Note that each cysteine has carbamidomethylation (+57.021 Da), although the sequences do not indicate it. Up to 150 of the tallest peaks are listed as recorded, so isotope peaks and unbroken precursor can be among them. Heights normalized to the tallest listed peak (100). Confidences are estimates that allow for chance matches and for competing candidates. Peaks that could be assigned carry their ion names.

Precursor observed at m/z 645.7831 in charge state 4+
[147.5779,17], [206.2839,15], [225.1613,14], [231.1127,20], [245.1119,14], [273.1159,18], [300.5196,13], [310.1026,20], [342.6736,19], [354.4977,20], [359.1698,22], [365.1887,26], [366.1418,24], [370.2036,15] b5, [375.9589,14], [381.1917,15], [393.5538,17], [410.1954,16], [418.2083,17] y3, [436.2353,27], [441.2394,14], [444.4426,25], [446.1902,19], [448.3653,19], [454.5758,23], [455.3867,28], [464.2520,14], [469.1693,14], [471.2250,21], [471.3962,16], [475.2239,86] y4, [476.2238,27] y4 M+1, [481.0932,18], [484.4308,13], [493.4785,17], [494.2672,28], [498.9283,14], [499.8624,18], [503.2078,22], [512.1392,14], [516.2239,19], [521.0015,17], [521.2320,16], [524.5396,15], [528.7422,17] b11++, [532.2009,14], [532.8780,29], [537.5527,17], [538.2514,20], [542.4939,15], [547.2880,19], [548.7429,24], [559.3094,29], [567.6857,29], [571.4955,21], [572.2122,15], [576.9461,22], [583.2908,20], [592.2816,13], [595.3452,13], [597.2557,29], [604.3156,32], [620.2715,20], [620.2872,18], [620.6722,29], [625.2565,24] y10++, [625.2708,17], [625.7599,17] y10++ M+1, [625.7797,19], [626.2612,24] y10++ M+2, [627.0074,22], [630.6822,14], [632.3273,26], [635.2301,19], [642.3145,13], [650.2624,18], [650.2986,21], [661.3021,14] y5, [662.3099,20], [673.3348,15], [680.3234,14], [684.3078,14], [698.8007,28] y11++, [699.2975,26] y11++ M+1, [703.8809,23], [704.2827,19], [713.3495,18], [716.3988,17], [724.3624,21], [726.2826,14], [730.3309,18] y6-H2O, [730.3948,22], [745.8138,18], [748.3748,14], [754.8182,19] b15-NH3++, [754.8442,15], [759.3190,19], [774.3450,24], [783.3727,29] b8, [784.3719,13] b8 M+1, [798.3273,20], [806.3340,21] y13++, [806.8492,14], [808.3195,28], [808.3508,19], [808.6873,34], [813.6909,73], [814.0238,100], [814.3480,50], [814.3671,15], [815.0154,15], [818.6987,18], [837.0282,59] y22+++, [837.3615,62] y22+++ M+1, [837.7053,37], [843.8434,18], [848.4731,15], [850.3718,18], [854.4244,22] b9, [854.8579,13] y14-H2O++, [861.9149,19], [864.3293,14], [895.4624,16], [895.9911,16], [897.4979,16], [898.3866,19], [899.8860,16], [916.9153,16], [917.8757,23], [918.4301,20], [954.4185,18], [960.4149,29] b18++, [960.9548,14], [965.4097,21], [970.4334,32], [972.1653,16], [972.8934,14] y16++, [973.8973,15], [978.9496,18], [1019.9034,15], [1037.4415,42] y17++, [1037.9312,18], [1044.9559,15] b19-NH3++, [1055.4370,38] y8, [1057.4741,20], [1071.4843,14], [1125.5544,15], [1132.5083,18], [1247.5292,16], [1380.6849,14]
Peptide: AAGGLHEFADSQFGHCFSWGENR (very strong, 99%)
Mass error: -0.1 ppm | Explained intensity: 21% | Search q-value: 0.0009 | Protein match: Acetyl-CoA carboxylase 1 (ACACA, Q13085) | Protein positions: 545-567 | Organism: Homo sapiens | Stretches of unproven order: A2-L5, G14-H15, C16-S18, E21-R23

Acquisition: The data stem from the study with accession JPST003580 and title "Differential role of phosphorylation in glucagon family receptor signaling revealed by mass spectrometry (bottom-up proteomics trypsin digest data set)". Sample species: Homo sapiens. Conditions of this sample: strain: FreeStyle 293-F; material: cells; treatment: biotinylated GCGR agonist; dose: 1 µM; time: 10 min. Proteolysis: trypsin.